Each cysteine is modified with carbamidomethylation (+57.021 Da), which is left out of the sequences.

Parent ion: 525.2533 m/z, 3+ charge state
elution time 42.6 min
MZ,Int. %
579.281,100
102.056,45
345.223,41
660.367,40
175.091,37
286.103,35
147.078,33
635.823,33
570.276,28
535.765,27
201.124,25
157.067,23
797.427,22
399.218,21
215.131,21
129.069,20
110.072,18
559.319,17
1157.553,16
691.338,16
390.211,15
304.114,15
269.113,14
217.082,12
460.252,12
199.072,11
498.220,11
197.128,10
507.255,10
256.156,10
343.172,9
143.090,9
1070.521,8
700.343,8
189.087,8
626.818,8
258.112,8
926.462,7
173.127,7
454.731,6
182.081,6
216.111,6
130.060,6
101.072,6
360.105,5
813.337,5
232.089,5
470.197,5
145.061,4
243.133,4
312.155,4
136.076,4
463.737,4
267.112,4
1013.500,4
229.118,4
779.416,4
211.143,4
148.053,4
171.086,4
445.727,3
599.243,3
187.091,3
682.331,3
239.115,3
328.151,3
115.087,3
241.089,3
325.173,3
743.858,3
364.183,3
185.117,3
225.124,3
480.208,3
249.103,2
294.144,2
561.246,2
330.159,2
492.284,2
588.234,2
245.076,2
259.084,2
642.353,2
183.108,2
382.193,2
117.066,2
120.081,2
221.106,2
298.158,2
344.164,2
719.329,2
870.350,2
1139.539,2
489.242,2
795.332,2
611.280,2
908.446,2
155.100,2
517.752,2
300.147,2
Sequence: SSEISGSEHTVDGIR
Reliability: near certain, 99%
Modifications: none; Calculated monoisotopic mass: 1572.7380 Da; Organism: Homo sapiens; Neutral mass: 1572.738 Da; Residues whose order the peaks leave open: G13-R15
Marked peaks: 579.281 is y11^2+ | 102.056 is Imm-E | 345.223 is y3 | 660.367 is y6 | 286.103 is b3-18 | 147.078 is a2 | 635.823 is y12^2+ | 570.276 is y11-18^2+ | 535.765 is y10^2+ | 201.124 is int IS | 797.427 is y7 | 399.218 is y7^2+ | 110.072 is Imm-H | 559.319 is y5 | 1157.553 is y11 | 691.338 is y13-18^2+ | 390.211 is y7-18^2+ | 304.114 is b3 | 217.082 is int SE | 460.252 is y4 | 199.072 is int SE-18 | 507.255 is y9^2+ | 1070.521 is y10 | 700.343 is y13^2+ | 189.087 is int SE-28 | 626.818 is y12-18^2+ | 926.462 is y8 | 173.127 is int IS-28 | 454.731 is y8-18^2+ | 145.061 is int SG | 243.133 is int EI | 463.737 is y8^2+ | 1013.500 is y9 | 779.416 is y7-18 | 239.115 is int HT | 743.858 is y14^2+ | 225.124 is int EI-18 | 561.246 is b6 | 642.353 is y6-18 | 117.066 is int SG-28 | 1139.539 is y11-18

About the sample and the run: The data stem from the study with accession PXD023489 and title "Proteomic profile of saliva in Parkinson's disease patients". Sampled organism(s): Homo sapiens. Saliva in urea buffer, reduced with TCEP, alkylated with IAA, SP3 bead cleanup, trypsin/Lys-C digestion; nanoAcquity BEH C18 nanoLC (160 min gradient) coupled to Q Exactive, data-dependent top-12, label-free. Sample conditions: material: saliva. The digest was prepared with trypsin. The measurements were made on Q Exactive.